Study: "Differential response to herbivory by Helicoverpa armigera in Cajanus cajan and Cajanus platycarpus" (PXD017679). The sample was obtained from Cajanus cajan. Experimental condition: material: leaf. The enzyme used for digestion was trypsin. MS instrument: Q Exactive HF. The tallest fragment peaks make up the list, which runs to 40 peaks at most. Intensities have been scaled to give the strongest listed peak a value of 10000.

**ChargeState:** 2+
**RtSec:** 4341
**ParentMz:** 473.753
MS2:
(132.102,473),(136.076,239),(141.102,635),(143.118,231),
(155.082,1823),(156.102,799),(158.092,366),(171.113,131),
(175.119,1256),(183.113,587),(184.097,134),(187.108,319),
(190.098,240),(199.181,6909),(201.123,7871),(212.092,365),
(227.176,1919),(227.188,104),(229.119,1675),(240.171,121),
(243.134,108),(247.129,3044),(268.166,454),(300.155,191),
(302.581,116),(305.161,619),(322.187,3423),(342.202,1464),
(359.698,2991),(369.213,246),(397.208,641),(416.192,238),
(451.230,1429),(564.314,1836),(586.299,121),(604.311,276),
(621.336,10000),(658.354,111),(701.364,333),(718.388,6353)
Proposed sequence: DIPGIEFR
Posterior probability: 0.99
PTMs: none
Formula: C43H67N11O13
Intensity explained: 70%
Cleavages seen: 6 of 7
From protein: Beta-galactosidase (KK1_024130, A0A151TL62)
Taxon: Cajanus cajan
Measured neutral mass: 945.491 Da
Order not fixed by the main ion series: D1-I2
Fragment annotation:
y1	175.119
y2	322.187
y3	451.230
y4	564.314
y5	621.336
y6	718.388
y6++	359.698
b2	229.119
y1-NH3	158.092
y2-NH3	305.161
y5-NH3	604.311
y6-NH3	701.364
a2	201.123
int GI-CO	143.118
int PG	155.082
int GI	171.113
int IE	243.134
int IPG	268.166
int GIE	300.155
int PGIE	397.208